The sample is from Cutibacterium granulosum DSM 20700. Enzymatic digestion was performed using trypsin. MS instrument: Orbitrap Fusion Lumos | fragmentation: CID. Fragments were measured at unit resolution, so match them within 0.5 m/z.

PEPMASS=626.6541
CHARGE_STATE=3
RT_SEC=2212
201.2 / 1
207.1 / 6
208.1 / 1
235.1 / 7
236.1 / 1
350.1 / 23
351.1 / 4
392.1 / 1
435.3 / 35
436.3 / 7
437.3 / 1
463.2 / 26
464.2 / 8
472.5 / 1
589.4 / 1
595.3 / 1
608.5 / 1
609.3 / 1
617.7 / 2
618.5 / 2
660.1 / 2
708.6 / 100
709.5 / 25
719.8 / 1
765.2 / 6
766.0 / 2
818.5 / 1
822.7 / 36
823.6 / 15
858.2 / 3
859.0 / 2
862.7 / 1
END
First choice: YADIPSSQRPLTEC(cam)LK 0.90
Modified residues: carbamidomethylation on C14
Elemental formula: C81H132N22O27S
Theoretical neutral mass: 1876.9353 Da
Share of listed intensity explained: 78%
Cleavages seen: 5 of 15
Order taken from the database: S6-K16
Assigned peaks: y11++ at 660.1, y12++ at 708.6, y13++ at 765.2, y14++ at 822.7, y15++ at 858.2, b2 at 235.1, b3 at 350.1, b4 at 463.2, a2 at 207.1, a4 at 435.3, b3 13C at 351.1, b4 13C at 464.2